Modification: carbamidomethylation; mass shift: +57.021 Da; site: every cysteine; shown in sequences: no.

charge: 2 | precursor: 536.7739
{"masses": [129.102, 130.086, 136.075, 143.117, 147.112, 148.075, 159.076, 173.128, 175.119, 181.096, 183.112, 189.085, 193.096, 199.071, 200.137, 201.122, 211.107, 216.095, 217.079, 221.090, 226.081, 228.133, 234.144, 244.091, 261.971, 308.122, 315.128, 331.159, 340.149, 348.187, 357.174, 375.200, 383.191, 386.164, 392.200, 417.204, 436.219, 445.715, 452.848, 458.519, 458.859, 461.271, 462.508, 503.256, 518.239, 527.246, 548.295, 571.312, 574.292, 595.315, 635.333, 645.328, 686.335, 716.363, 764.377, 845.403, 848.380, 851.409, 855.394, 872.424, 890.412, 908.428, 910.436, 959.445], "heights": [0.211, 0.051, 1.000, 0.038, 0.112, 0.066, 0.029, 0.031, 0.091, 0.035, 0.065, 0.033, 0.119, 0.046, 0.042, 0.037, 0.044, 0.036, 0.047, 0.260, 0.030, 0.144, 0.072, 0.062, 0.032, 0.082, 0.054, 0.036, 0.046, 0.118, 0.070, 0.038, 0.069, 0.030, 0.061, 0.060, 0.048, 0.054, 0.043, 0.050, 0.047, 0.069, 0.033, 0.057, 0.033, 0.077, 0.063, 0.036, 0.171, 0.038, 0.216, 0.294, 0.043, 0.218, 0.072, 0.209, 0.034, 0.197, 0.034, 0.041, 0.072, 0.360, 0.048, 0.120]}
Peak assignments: {"y1 +R": 175.119, "y3 +AE": 375.200, "y4 +Q": 503.256, "y5 +A": 574.292, "y6 +A": 645.328, "y7 +A": 716.363, "y8 +E": 845.403, "y9 +N": 959.445, "b2 +IN": 228.133, "b3 +E": 357.174, "b2-NH3": 211.107, "b3-NH3": 340.149, "a2": 200.137, "int(NEA)": 315.128, "int(NEAA)": 386.164}
Peptide matches:
#1 INEAAAQAER, 99%
Formula: C43H73N15O17
Precursor mass error: +2.2 ppm
Matched intensity: 26%
Backbone bonds with an ion: 8 of 9
Organism: Caenorhabditis elegans
Measured neutral mass: 1071.533 Da

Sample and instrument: Organism: Caenorhabditis elegans. The sample: material: embryos; treatment: heat stress (26 °C); extract: GFP-Trap immunoprecipitation. Proteolysis was carried out with trypsin. Precursors were fragmented using HCD; instrument: Orbitrap Exploris 480.